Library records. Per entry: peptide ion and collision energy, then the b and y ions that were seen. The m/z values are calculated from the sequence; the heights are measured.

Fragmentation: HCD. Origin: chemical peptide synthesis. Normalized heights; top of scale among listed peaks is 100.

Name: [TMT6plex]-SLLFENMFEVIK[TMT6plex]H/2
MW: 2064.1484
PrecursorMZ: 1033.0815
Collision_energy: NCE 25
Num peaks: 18
156.077 4 y1
430.286 8 b2
513.335 15 y2
543.370 14 b3
626.419 5 y3
690.439 4 b4
819.481 9 b5
854.530 4 y5
933.524 5 b6
955.547 100 b12^2
1001.598 7 y6
1064.565 7 b7
1132.639 4 y7
1246.682 5 y8
1340.676 5 b9
1375.724 8 y9
1439.744 10 b10
1522.793 7 y10

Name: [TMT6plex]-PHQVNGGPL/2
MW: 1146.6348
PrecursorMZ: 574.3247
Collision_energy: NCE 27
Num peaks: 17
132.102 2 y1
229.155 100 y2
286.176 16 y3
343.198 7 y4
346.208 4 b4^2
403.230 14 b5^2
431.740 14 b6^2
457.241 8 y5
460.251 65 b7^2
464.282 13 b2
508.777 33 b8^2
556.309 4 y6
592.340 14 b3
691.409 25 b4
805.452 22 b5
862.473 15 b6
919.495 65 b7

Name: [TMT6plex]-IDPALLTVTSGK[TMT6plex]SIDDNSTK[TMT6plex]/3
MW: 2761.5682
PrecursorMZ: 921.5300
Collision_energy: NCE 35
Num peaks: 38
343.254 32 b1
376.276 39 y1
458.281 100 b2
477.323 6 y2
555.334 2 b3
564.355 6 y3
626.371 9 b4
678.398 22 y4
733.417 4 y9^2
739.455 15 b5
761.927 4 y10^2
793.425 20 y5
805.443 8 y11^2
828.011 9 b12^2
852.539 12 b6
855.967 7 y12^2
871.527 15 b13^2
905.502 9 y13^2
908.452 10 y6
928.069 3 b14^2
956.025 7 y14^2
985.582 17 b15^2
1012.567 15 y15^2
1021.536 5 y7
1043.096 11 b16^2
1052.655 3 b8
1069.109 4 y16^2
1100.117 2 b17^2
1108.568 11 y8
1143.633 3 b18^2
1153.154 53 y18^2
1210.668 11 y19^2
1240.735 4 b10
1465.826 6 y9
1522.848 3 y10
1609.880 3 y11
1710.927 5 y12
1911.043 2 y14